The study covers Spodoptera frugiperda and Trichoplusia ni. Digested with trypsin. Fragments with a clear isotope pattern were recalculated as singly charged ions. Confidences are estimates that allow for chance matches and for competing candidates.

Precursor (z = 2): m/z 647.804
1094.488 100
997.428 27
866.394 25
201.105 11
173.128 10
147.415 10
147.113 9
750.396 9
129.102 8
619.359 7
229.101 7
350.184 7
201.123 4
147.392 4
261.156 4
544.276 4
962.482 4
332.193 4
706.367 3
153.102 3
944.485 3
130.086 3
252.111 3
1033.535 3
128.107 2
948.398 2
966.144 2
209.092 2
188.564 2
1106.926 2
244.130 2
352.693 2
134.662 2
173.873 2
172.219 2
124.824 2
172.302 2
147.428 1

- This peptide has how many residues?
  11 residues.

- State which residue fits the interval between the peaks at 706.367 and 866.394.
  A gap of 160.027 fits cysteine (C) with carbamidomethylation, residue mass 160.031.

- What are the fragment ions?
  147.11: y1 +K, 706.37: y6, 866.39: y7 +C[Carbamidomethyl], 997.43: y8 +M, 1094.49: y9 +P, 201.12: b2 +VT, 129.10: y1-H2O, 130.09: y1-NH3, 173.13: a2, 201.11: int. PM-CO, 229.10: int. PM

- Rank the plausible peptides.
  VTPMC[Carbamidomethyl]TESIEK (0.99)

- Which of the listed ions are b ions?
  b2.

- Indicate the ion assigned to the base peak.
  Identity of m/z 1094.488: y9 - the last 9 residues (PMCTESIEK), charge 1+.

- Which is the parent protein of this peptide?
  Arginine-glutamic acid dipeptide repeats protein (LOC113502148, A0A7E5WF69, Trichoplusia ni), residues 503 to 513.

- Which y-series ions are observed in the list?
  y1, y6, y7, y8 and y9.